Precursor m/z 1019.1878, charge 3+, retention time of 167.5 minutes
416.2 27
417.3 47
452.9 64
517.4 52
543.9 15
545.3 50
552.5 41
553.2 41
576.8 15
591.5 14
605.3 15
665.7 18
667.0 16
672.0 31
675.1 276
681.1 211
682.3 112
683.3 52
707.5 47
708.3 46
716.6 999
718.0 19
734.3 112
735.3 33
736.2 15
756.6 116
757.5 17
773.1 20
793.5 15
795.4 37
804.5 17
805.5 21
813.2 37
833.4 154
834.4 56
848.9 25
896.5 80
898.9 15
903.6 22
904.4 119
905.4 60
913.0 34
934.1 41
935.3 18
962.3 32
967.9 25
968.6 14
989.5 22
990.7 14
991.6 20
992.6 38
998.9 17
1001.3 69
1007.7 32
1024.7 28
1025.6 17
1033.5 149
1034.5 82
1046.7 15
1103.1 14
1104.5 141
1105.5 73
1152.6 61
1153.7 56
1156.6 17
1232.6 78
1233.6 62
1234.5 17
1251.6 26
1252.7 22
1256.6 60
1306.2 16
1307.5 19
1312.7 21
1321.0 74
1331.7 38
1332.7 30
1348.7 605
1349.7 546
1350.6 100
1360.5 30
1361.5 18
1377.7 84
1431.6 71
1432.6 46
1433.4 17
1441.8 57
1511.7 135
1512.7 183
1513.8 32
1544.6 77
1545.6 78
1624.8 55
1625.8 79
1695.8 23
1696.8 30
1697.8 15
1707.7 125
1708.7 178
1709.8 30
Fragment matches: 416.2 (y(3)); 545.3 (y(4)); 675.1 (y(11)^2 or y(17)^3); 682.3 (y(5)); 683.3 (y(5) 13C); 716.6 (b(11)^2); 734.3 (b(4)); 735.3 (b(4) 13C); 756.6 (y(12)^2); 795.4 (y(6)); 833.4 (b(5)); 834.4 (b(5) 13C); 896.5 (y(7)); 904.4 (b(6)); 905.4 (b(6) 13C); 1024.7 (y(8)); 1025.6 (y(8) 13C); 1033.5 (b(7)); 1034.5 (b(7) 13C); 1104.5 (b(8)); 1105.5 (b(8) 13C); 1152.6 (y(9)); 1232.6 (b(9)); 1251.6 (y(10)); 1252.7 (y(10) 13C); 1331.7 (y(11)-NH3); 1348.7 (y(11)); 1349.7 (y(11) 13C); 1360.5 (b(10)); 1361.5 (b(10) 13C); 1431.6 (b(11)); 1432.6 (b(11) 13C); 1511.7 (y(12)); 1544.6 (b(12)); 1545.6 (b(12) 13C); 1624.8 (y(13)); 1695.8 (y(14)); 1707.7 (b(13))
Top candidate: [TMT6plex]-C[Carbamidomethyl]NTEVAEAQQALYPVQQTIHELQR (high)
PTMs: a TMT 6/10/11-plex tag on the N-terminus and carbamidomethylation on C1
Molecular formula: C128[13C]4H212N37[15N]O43S
Calculated monoisotopic mass: 3054.5396 Da
Explained intensity: 66%
Cleavages seen: 18 of 23
Species: Homo sapiens
Measured neutral mass: 3054.542 Da
Residues whose order the peaks leave open: C1-E4, L22-R24

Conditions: This one is from Homo sapiens. Conditions of this sample: run type: fraction series; strain: Jurkat; material: cells; health: T-cell acute lymphoblastic leukemia cell line; time: 4 hours; tmt channels: vehicle (DMSO) x3, ALV1 1 µM, ALV2 1 µM; fraction: 6. Enzymatic digestion was performed using trypsin. The spectra come from Orbitrap Fusion Lumos, and fragmentation was by CID. Fragment masses are of low resolution, good to about 0.5 m/z.